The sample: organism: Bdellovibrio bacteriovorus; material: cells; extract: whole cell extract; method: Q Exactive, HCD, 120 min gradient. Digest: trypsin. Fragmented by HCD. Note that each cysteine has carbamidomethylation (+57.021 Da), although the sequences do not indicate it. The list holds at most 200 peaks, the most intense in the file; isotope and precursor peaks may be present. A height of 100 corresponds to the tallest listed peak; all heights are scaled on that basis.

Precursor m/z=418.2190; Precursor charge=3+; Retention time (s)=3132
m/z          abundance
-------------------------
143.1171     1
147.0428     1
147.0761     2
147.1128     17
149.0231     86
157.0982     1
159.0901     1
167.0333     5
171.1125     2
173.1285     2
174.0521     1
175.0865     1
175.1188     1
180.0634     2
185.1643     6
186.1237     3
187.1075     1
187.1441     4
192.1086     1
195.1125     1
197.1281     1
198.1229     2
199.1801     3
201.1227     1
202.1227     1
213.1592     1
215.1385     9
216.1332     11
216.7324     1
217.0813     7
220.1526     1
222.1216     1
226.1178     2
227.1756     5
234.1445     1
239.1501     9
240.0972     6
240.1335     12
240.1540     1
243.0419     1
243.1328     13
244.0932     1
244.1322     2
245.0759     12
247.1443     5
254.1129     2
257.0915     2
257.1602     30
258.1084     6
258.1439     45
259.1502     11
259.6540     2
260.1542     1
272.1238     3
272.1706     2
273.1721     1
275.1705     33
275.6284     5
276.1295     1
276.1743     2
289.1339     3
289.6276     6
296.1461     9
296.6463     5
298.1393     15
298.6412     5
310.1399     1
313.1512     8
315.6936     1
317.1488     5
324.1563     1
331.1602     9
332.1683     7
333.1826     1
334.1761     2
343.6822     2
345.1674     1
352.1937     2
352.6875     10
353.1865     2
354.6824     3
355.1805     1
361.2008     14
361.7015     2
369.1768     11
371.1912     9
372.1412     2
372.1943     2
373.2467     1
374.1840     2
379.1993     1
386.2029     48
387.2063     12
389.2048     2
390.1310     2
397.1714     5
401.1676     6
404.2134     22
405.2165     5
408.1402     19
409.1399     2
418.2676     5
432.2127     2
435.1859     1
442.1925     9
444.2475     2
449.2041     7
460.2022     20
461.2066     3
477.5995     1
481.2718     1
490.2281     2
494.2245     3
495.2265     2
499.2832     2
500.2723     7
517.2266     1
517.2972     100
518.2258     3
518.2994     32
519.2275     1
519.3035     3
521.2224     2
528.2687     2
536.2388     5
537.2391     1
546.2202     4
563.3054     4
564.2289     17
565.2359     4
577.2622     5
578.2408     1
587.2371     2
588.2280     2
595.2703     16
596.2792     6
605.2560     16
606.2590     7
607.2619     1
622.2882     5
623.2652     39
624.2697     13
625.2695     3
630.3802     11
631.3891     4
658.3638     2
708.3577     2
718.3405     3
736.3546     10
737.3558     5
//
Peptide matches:
1. SKDEYILEQK (confidence 99%)
Modifications: none; Formula: C55H89N13O20; Theoretical neutral mass: 1251.6347 Da; Error: +0.4 ppm; Matched intensity: 63%; Cleavages seen: 9 of 9; Neutral mass: 1251.635 Da; Order taken from the database: none
Labelled peaks: 147.1128 y1, 275.1705 y2, 404.2134 y3, 517.2972 y4, 630.3802 y5, 315.6936 y5++, 389.2048 y9+++, 216.1332 b2, 331.1602 b3, 460.2022 b4, 623.2652 b5, 736.3546 b6, 257.1602 y2-H2O, 258.1439 y2-NH3, 386.2029 y3-H2O, 499.2832 y4-H2O, 500.2723 y4-NH3, 198.1229 b2-H2O, 313.1512 b3-H2O, 442.1925 b4-H2O, 605.2560 b5-H2O, 718.3405 b6-H2O, 595.2703 a5, 708.3577 a6, 199.1801 int. IL-CO, 215.1385 int. LE-CO, 217.0813 int. DE-CO, 227.1756 int. IL, 240.0972 int. EQ-H2O, 243.1328 int. LE, 245.0759 int. DE, 258.1084 int. EQ, 371.1912 int. LEQ, 390.1310 int. DEY-H2O, 408.1402 int. DEY, 521.2224 int. DEYI, 259.1502 y2-NH3 isotope, 260.1542 y2-NH3 2nd isotope, 276.1743 y2 isotope, 372.1943 int. LEQ isotope, 387.2063 y3-H2O isotope, 405.2165 y3 isotope, 409.1399 int. DEY isotope, 461.2066 b4 isotope, 518.2994 y4 isotope, 519.3035 y4 2nd isotope, 596.2792 a5 isotope, 606.2590 b5-H2O isotope, 607.2619 b5-H2O 2nd isotope, 624.2697 b5 isotope, 625.2695 b5 2nd isotope, 631.3891 y5 isotope, 737.3558 b6 isotope